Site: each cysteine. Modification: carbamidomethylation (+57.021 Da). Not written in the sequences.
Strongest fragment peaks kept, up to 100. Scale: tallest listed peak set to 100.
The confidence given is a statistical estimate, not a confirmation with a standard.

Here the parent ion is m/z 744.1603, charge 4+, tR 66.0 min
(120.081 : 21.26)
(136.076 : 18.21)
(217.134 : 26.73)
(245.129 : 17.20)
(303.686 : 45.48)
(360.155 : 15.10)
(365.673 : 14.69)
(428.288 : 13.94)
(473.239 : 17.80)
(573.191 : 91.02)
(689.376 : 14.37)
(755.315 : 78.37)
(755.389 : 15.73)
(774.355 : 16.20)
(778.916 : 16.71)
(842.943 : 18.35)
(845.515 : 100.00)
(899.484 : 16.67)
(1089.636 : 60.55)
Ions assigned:
- y7+, 845.515
- y9+ +PF, 1089.636
- b7+, 774.355
- b14++, 778.916
- b15++ +Q, 842.943
- b16++ +L, 899.484
- internal PF-CO, 217.134
- internal PF, 245.129
- internal PFD, 360.155
- internal PFDL, 473.239
- Imm-F, 120.081
Sequence: ARDM(+15.99)VGQVAITRIEQLSPFPFDLLLK
Reliability: low

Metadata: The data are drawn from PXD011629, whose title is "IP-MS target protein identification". Conditions of this sample: material: SDS-PAGE gel band of immunoprecipitate; treatment: immunoprecipitation with monoclonal antibody; extract: antibody pull-down, in-gel digest. The proteins had been digested by trypsin. Acquired with HCD fragmentation.